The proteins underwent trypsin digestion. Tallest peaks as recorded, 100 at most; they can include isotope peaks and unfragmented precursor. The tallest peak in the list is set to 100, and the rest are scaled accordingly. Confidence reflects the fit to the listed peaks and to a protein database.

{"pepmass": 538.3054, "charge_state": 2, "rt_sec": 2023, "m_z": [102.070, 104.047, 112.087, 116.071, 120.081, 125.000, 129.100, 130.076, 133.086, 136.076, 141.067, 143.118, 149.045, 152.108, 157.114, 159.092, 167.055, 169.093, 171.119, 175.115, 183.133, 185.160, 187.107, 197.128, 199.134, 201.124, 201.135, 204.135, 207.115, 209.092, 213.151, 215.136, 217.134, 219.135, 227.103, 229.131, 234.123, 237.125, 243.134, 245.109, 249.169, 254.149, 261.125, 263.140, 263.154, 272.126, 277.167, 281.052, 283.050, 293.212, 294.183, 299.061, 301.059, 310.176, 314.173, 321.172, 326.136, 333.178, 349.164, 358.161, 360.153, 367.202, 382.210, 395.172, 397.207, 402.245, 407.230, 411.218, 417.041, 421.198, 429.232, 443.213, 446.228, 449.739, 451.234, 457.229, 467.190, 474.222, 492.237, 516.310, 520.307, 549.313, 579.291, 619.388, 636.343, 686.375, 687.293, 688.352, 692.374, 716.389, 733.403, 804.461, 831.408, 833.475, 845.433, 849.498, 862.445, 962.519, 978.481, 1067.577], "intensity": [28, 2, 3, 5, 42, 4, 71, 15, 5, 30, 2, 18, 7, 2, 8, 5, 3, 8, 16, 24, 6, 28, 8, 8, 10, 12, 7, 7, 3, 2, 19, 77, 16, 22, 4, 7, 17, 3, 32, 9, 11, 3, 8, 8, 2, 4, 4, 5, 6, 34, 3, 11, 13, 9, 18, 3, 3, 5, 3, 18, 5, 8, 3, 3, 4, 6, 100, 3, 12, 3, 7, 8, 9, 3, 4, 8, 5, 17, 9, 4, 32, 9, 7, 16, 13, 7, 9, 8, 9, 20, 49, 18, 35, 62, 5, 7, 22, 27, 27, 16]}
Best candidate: LEDVVLPYK (0.99)
Mods: none
Formula: C51H82N10O15
Intensity explained: 32%
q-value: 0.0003
Order taken from the database: Y8-K9
Marked peaks:
immonium Y: 136.076
a2: 215.136
b2: 243.134
y2: 310.176
internal-DVV: 314.173
b3: 358.161
y3: 407.230
a4: 429.232
internal-EDVV: 443.213
b4: 457.229
y4: 520.307
y5: 619.388
y7: 833.475
y8: 962.519